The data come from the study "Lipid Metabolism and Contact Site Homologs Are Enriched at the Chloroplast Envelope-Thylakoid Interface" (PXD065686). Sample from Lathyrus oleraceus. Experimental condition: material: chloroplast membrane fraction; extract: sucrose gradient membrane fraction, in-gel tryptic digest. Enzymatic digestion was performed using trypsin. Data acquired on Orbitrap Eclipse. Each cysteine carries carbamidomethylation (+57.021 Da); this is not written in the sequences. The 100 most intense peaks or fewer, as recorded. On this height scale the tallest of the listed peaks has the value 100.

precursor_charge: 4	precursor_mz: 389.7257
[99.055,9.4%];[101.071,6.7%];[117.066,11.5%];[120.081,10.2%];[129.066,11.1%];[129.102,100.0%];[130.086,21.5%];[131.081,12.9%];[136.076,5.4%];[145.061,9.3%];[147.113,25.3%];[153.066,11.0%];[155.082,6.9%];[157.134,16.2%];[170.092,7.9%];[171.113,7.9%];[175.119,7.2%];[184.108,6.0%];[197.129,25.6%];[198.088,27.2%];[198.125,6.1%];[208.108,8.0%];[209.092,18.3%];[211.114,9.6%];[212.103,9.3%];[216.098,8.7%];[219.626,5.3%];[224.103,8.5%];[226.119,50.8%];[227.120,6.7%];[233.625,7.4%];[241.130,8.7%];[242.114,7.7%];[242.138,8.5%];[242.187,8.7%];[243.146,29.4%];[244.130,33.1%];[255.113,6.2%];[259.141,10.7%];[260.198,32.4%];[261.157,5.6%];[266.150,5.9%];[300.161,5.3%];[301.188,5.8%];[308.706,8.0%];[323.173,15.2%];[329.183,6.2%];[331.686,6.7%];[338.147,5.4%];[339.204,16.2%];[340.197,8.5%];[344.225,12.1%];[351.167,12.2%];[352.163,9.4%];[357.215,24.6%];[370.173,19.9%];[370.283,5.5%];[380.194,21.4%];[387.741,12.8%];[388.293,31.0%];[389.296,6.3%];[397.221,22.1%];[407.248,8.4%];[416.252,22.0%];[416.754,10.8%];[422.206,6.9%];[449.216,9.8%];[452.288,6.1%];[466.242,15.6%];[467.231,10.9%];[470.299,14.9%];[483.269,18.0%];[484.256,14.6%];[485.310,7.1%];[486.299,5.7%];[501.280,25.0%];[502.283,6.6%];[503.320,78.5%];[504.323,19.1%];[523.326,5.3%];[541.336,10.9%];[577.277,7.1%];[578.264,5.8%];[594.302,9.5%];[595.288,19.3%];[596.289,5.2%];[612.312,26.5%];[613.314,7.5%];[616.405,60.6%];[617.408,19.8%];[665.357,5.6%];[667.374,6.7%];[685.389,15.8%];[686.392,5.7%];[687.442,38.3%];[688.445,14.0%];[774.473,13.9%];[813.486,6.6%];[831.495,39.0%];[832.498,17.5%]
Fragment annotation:
147.11,y1+ +K
260.20,y2+ +L
503.32,y4+ +DK
616.41,y5+ +I
308.71,y5++
687.44,y6+ +A
344.23,y6++
774.47,y7+ +S
387.74,y7++
831.50,y8+ +G
416.25,y8++
243.15,b2+ +KN
340.20,b3+ +P
397.22,b4+ +G
484.26,b5+ +S
612.31,b6+ +Q
129.10,y1-H2O+
130.09,y1-NH3+
242.19,y2-H2O+
370.28,y3-H2O+
485.31,y4-H2O+
813.49,y8-H2O+
407.25,y8-H2O++
226.12,b2-NH3+
323.17,b3-NH3+
380.19,b4-NH3+
466.24,b5-H2O+
467.23,b5-NH3+
233.63,b5-H2O++
594.30,b6-H2O+
595.29,b6-NH3+
117.07,internal-GS-CO
145.06,internal-GS
155.08,internal-PG
171.11,internal-IG
184.11,internal-NP-CO
198.09,internal-SQ-H2O
212.10,internal-NP
216.10,internal-SQ
224.10,internal-PGS-H2O
242.11,internal-PGS
244.13,internal-DK
329.18,internal-SQI
357.22,internal-IDK
370.17,internal-PGSQ
470.30,internal-IDKL
101.07,Q immonium
227.12,b2-NH3+ isotope
416.75,y8++ isotope
504.32,y4+ isotope
596.29,b6-NH3+ isotope
613.31,b6+ isotope
617.41,y5+ isotope
688.45,y6+ isotope
832.50,y8+ isotope
Interpretation: KNPGSQIGSAIDKLK, high
Molecular formula: C67H118N20O22; Monoisotopic mass: 1554.8730 Da; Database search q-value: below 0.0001; Residues the ladder does not order: K1-N2, D12-K13